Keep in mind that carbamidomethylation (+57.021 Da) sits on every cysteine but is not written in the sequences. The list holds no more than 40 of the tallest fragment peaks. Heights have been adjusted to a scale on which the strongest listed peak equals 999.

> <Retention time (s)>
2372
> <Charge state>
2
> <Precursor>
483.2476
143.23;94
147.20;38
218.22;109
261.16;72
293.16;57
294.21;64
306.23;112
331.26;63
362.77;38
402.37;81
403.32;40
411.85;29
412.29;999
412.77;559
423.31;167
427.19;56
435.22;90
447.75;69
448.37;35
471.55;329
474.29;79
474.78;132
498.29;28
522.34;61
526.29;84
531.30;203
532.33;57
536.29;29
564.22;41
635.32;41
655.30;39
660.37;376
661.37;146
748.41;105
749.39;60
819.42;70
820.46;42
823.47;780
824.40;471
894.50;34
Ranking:
* AAYEEALAK (high)
Modified residues: none | Elemental formula: C43H68N10O15 | Calculated mass: 964.4866 Da | Mass error: -6.1 ppm | Matched intensity: 70% | Bond coverage: 8 of 8 | Protein: Uncharacterized protein (AB1Y20_008391, A0AB34IRA7) | Residues: 60-68 | Organism: Prymnesium parvum | Measured neutral mass: 964.481 Da
Peak labels: 143.23 = b2, 147.20 = y1, 218.22 = y2, 306.23 = b3, 331.26 = y3, 402.37 = y4, 412.29 = y7++, 435.22 = b4, 447.75 = y8++, 474.29 = parent-H2O++, 531.30 = y5, 532.33 = y5 iso1, 536.29 = a5, 564.22 = b5, 635.32 = b6, 660.37 = y6, 661.37 = y6 iso1, 748.41 = b7, 749.39 = b7 iso1, 819.42 = b8, 820.46 = b8 iso1, 823.47 = y7, 824.40 = y7 iso1, 894.50 = y8

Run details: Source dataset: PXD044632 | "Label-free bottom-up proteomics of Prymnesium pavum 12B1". Species: Prymnesium parvum. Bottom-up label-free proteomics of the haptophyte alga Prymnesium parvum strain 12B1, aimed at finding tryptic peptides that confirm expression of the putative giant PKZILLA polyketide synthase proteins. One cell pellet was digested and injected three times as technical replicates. Recorded for this sample: strain: 12B1; material: lyophilized cell pellet; extract: tryptic peptides (urea/SDS lysate). The proteins were cleaved with trypsin. Spectra were recorded on Orbitrap Fusion using CID fragmentation. Fragment tolerance: 0.5 m/z.